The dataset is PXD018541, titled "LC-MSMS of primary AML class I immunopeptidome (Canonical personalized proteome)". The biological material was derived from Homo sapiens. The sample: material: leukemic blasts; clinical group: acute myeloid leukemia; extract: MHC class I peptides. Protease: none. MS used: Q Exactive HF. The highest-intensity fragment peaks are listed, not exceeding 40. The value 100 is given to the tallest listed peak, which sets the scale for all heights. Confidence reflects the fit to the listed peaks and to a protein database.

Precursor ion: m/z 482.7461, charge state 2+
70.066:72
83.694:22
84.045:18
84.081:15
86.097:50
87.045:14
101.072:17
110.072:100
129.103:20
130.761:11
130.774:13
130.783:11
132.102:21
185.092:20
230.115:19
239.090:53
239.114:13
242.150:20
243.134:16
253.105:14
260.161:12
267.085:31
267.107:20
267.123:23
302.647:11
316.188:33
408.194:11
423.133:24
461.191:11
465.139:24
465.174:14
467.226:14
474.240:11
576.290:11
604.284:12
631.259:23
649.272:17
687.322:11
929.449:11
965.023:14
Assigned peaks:
ion	m/z
y1	132.102
y2	260.161
b2	267.107
b4	467.226
b5	604.284
b5++	302.647
y2-H2O	242.150
y2-NH3	243.134
b6-H2O	687.322
b7-H2O++	408.194
a2	239.114
a5	576.290
immonium E-H2O	84.045
immonium L/I	86.097
immonium Q	101.072
immonium H	110.072
Candidate peptides: {"HETVHTQL": "99%"}
Modifications: none
Elemental formula: C41H65N13O14
Theoretical neutral mass: 963.4774 Da
Measured neutral mass: 963.478 Da
Residues whose order the peaks leave open: H1-E2, T3-V4